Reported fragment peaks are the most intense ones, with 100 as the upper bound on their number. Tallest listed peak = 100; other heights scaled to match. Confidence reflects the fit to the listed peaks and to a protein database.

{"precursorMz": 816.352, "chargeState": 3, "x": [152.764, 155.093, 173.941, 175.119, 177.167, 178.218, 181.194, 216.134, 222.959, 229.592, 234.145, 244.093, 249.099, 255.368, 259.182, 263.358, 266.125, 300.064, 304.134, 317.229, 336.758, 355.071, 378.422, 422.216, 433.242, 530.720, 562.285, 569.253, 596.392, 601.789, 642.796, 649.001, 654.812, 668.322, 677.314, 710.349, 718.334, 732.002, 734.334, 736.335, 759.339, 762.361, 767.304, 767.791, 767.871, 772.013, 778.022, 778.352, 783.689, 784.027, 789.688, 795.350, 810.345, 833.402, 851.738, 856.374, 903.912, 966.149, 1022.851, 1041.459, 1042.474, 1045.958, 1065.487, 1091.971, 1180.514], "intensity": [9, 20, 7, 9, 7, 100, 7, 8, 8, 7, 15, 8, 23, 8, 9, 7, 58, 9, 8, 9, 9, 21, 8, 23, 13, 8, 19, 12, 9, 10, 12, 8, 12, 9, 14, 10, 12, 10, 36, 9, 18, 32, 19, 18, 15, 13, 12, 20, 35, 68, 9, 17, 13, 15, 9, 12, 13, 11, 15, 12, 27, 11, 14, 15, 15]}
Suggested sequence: HQGVM[Oxidation]VGMGQKDS[Phospho]YVGDEAQSK, 0.98
PTMs: oxidation on M5 and phosphorylation on S13
Theoretical neutral mass: 2446.0294 Da
Cleavages seen: 13 of 21
Identified fragments:
216.134 → y2-H2O
234.145 → y2
249.099 → b2-NH3
266.125 → b2
304.134 → internal GVM[Oxidation]
422.216 → b4
433.242 → y4
562.285 → y5
569.253 → b5
642.796 → b12^2+
654.812 → y12-H3PO4^2+
668.322 → b6
677.314 → y6
734.334 → y7
783.689 → precursor-H3PO4^3+
784.027 → precursor-H3PO4^3+ isotope
810.345 → precursor-H2O^3+
833.402 → y8
856.374 → b8
1041.459 → b10
1042.474 → y20-H3PO4^2+
1065.487 → y10-H3PO4
1180.514 → y11-H3PO4

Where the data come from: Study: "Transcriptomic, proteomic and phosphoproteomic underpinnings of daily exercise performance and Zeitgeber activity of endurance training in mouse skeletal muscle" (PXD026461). The sample was prepared from Mus musculus. The study asks how exercise at different times of day affects endurance capacity and signaling in mouse skeletal muscle, and whether timed voluntary wheel running resets the circadian clock. Muscle from mice exercised at different daytimes was profiled by transcriptomics, TMT proteomics and phosphoproteomics.